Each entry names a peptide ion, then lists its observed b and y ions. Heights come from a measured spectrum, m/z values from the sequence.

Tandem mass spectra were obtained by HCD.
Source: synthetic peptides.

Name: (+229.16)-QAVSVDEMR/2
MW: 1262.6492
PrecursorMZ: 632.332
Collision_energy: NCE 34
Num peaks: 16
175.12 390 y1
306.16 999 y2
358.23 370 b1
429.27 270 b2
435.20 719 y3
528.33 330 b3
550.23 40 y4
615.37 260 b4
649.30 30 y5
714.43 130 b5
736.33 140 y6
829.46 789 b6
835.40 150 y7
906.43 340 y8
958.50 589 b7
1089.54 120 b8

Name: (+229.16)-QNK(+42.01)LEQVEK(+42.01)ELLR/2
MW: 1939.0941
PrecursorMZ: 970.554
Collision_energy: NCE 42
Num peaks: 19
175.12 999 y1
288.20 140 y2
358.23 739 b1
401.29 430 y3
472.27 450 b2
530.33 160 y4
642.38 819 b3
700.44 490 y5
755.46 470 b4
829.48 80 y6
884.50 400 b5
928.55 110 y7
1012.56 420 b6
1056.60 240 y8
1111.63 100 b7
1185.65 130 y9
1240.67 180 b8
1298.73 160 y10
1582.88 50 y12

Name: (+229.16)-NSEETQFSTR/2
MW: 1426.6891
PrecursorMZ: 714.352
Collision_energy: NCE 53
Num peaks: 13
175.12 999 y1
276.17 180 y2
344.21 629 b1
363.20 100 y3
431.25 400 b2
510.27 60 y4
560.29 609 b3
638.33 20 y5
689.33 410 b4
739.37 40 y6
790.38 110 b5
868.42 20 y7
918.44 30 b6

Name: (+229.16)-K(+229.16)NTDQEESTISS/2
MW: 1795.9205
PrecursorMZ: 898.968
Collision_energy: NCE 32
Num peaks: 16
193.08 48 y2
306.17 12 y3
587.43 36 b1
587.83 205 b6(2+)
652.35 445 b7(2+)
695.86 518 b8(2+)
701.47 12 b2
746.39 999 b9(2+)
802.93 325 b10(2+)
846.45 229 b11(2+)
917.55 96 b4
1045.60 24 b5
1174.65 24 b6
1303.69 36 b7
1390.72 24 b8
1491.77 12 b9

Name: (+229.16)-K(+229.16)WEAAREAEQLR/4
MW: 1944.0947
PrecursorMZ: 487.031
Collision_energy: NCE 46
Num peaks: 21
175.12 999 y1
288.20 130 y2
294.22 120 b1(2+)
387.26 130 b2(2+)
400.91 30 b6(3+)
416.26 190 y3
443.93 40 b7(3+)
451.78 509 b3(2+)
467.61 30 b8(3+)
487.30 360 b4(2+)
510.62 60 b9(3+)
522.28 120 y9(2+)
522.82 140 b5(2+)
545.30 120 y4
586.80 40 y10(2+)
587.43 20 b1
591.00 30 b11(3+)
616.34 210 y5
679.84 40 y11(2+)
745.38 140 y6
765.43 20 b9(2+)

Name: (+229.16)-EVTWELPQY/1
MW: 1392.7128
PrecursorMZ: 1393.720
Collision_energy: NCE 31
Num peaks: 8
359.21 90 b1
407.19 60 y3
458.28 110 b2
559.33 200 b3
745.41 150 b4
874.45 999 b5
987.53 490 b6
1212.65 30 b8

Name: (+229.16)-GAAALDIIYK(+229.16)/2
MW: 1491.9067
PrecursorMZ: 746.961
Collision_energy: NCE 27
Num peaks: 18
287.19 90 b1
358.23 190 b2
376.28 400 y1
429.27 240 b3
500.30 310 b4
539.34 460 y2
613.39 300 b5
652.42 310 y3
728.41 999 b6
765.51 809 y4
841.50 300 b7
880.53 260 y5
954.58 320 b8
993.62 170 y6
1064.66 120 y7
1117.65 130 b9
1135.69 140 y8
1206.73 50 y9

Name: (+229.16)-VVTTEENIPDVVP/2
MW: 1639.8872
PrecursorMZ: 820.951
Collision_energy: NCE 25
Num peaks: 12
116.07 40 y1
215.14 100 y2
526.29 70 y5
529.35 10 b3
630.40 10 b4
759.45 50 b5
888.49 50 b6
1002.53 250 b7
1115.61 999 b8
1327.69 30 b10
1426.76 70 b11
1525.83 10 b12

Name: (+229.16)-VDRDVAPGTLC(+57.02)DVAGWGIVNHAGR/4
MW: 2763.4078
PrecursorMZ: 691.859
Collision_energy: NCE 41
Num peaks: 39
175.12 80 y1
220.62 30 y4(2+)
232.14 50 y2
277.64 30 y5(2+)
303.18 90 y3
327.18 20 y6(2+)
329.24 20 b1
358.20 80 b4(2+)
383.72 10 y7(2+)
407.73 30 b5(2+)
412.23 20 y8(2+)
440.24 100 y4
443.25 120 b6(2+)
444.27 50 b2
491.78 30 b7(2+)
520.29 110 b8(2+)
554.28 180 y5
570.81 390 b9(2+)
600.37 10 b3
627.36 210 b10(2+)
653.35 250 y6
707.37 80 b11(2+)
715.39 60 b4
764.89 999 b12(2+)
766.43 70 y7
814.42 120 b13(2+)
823.45 330 y8
849.94 70 b14(2+)
878.45 70 b15(2+)
885.50 110 b6
1000.00 10 b17(2+)
1009.53 50 y9
1039.57 20 b8
1066.55 140 y10
1137.59 80 y11
1140.62 30 b9
1236.66 10 y12
1253.71 20 b10
1528.76 20 b12

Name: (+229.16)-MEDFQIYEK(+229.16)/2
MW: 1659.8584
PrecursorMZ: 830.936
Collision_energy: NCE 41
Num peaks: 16
361.21 250 b1
376.28 330 y1
490.25 210 b2
505.32 160 y2
605.28 999 b3
668.38 260 y3
752.35 300 b4
781.47 110 y4
880.41 529 b5
909.52 40 y5
993.49 130 b6
1056.59 50 y6
1156.55 40 b7
1171.62 10 y7
1285.60 20 b8
1300.66 20 y8

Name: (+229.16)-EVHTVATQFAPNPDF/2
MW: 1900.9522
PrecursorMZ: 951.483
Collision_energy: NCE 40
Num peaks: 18
166.09 40 y1
281.11 260 y2
359.21 519 b1
378.17 999 y3
458.28 679 b2
484.27 120 b7(2+)
492.21 50 y4
548.30 190 b8(2+)
589.26 30 y5
595.34 759 b3
621.84 50 b9(2+)
657.36 20 b10(2+)
696.39 669 b4
795.46 500 b5
866.49 400 b6
967.54 120 b7
1095.60 180 b8
1242.67 70 b9

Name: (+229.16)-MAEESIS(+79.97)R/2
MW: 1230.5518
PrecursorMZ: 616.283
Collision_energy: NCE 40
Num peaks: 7
175.12 490 y1
361.21 539 b1
432.25 410 b2
561.29 809 b3
690.33 999 b4
777.37 709 b5
890.45 80 b6